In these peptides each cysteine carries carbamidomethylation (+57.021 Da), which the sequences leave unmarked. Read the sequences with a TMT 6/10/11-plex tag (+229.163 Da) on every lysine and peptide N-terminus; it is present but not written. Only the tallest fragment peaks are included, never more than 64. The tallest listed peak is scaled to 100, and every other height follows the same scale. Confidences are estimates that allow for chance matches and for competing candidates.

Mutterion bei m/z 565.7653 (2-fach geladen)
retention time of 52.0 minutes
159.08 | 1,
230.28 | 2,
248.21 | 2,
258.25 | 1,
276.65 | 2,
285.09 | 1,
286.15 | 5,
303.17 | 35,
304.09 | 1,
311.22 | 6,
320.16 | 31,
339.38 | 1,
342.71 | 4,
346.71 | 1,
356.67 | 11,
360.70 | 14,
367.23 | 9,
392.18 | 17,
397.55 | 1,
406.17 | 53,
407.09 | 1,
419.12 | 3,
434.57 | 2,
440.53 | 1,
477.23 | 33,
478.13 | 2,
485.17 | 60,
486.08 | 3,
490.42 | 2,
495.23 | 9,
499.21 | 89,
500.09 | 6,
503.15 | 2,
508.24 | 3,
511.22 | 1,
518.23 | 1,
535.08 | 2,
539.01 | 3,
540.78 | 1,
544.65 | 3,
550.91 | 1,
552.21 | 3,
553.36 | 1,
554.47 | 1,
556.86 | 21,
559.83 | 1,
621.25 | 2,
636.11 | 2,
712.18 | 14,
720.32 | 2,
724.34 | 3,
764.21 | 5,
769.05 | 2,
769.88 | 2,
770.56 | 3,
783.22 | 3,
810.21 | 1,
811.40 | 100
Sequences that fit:
#1 HQGCVWD	99%
Mods: only the fixed ones
Chemical formula: C46[13C]4H72N13[15N]O14S
Calculated monoisotopic mass: 1129.5178 Da
Intensity explained: 65%
Backbone bonds with an ion: 6 of 6
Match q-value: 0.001
Protein: Adenosine kinase (PAPYR_5694, A0ABQ8UGW6)
Species: Paratrimastix pyriformis
Observed mass: 1129.516 Da
Order not fixed by the main ion series: none
Labelled peaks:
m/z 320.16: y2
m/z 356.67: b4^2
m/z 367.23: b1
m/z 406.17: b5^2
m/z 419.12: y3
m/z 477.23: b2-H2O
m/z 495.23: b2
m/z 499.21: b6^2
m/z 535.08: b3-NH3
m/z 552.21: b3
m/z 553.36: b3 13C
m/z 556.86: precursor-H2O^2
m/z 712.18: b4
m/z 764.21: y6
m/z 811.40: b5

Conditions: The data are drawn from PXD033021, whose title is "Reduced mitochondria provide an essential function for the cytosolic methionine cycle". organism=Paratrimastix pyriformis. Sample conditions: material: cells; tmt channels: differential centrifugation subcellular fractions (LOPIT). Protease for the digest: trypsin. MS2 spectra: CID, acquired on Orbitrap Fusion. The fragment scans are low resolution (about ±0.5 m/z).